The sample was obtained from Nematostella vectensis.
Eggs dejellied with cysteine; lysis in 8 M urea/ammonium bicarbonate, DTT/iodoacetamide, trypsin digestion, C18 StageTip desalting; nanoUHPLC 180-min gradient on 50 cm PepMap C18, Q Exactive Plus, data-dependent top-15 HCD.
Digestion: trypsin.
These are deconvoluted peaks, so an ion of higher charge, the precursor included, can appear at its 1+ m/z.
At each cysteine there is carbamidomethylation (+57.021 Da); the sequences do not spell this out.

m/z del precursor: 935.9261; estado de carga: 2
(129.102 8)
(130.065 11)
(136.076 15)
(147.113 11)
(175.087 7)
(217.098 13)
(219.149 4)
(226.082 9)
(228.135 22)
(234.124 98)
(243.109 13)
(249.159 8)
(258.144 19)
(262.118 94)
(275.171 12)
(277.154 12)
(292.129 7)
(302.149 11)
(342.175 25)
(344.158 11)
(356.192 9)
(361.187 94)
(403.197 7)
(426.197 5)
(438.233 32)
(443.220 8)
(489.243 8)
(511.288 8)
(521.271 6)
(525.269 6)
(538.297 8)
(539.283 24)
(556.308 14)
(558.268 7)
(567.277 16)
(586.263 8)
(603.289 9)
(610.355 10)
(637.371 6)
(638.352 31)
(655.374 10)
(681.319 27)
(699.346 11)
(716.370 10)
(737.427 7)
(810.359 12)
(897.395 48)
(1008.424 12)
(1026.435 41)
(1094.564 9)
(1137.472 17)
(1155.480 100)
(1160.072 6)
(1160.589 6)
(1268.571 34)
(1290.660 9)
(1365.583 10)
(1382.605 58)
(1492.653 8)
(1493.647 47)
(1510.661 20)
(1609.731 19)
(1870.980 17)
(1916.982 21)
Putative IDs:
1) NFVQNIEESENEYQK [0.99]
Elemental formula: C80H119N21O31
Calculated mass: 1869.8381 Da
Mass error: -0.2 ppm
Assigned peaks:
(129.102 8) y1-18
(130.065 11) n/a
(136.076 15) imm Y
(147.113 11) y1
(175.087 7) n/a
(217.098 13) n/a
(219.149 4) n/a
(226.082 9) n/a
(228.135 22) internal VQ
(234.124 98) a2
(243.109 13) internal QN
(249.159 8) n/a
(258.144 19) y2-17
(262.118 94) b2
(275.171 12) y2
(277.154 12) n/a
(292.129 7) internal YQ
(302.149 11) n/a
(342.175 25) internal VQN
(344.158 11) b3-17
(356.192 9) internal QNI
(361.187 94) b3
(403.197 7) n/a
(426.197 5) n/a
(438.233 32) y3
(443.220 8) n/a
(489.243 8) b4
(511.288 8) n/a
(521.271 6) n/a
(525.269 6) n/a
(538.297 8) n/a
(539.283 24) n/a
(556.308 14) n/a
(558.268 7) n/a
(567.277 16) y4
(586.263 8) b5-17
(603.289 9) b5
(610.355 10) n/a
(637.371 6) n/a
(638.352 31) n/a
(655.374 10) n/a
(681.319 27) y5
(699.346 11) b6-17
(716.370 10) b6
(737.427 7) n/a
(810.359 12) y6
(897.395 48) y7
(1008.424 12) y8-18
(1026.435 41) y8
(1094.564 9) n/a
(1137.472 17) y9-18
(1155.480 100) y9
(1160.072 6) n/a
(1160.589 6) n/a
(1268.571 34) y10
(1290.660 9) n/a
(1365.583 10) y11-17
(1382.605 58) y11
(1492.653 8) y12-18
(1493.647 47) y12-17
(1510.661 20) y12
(1609.731 19) y13
(1870.980 17) n/a
(1916.982 21) n/a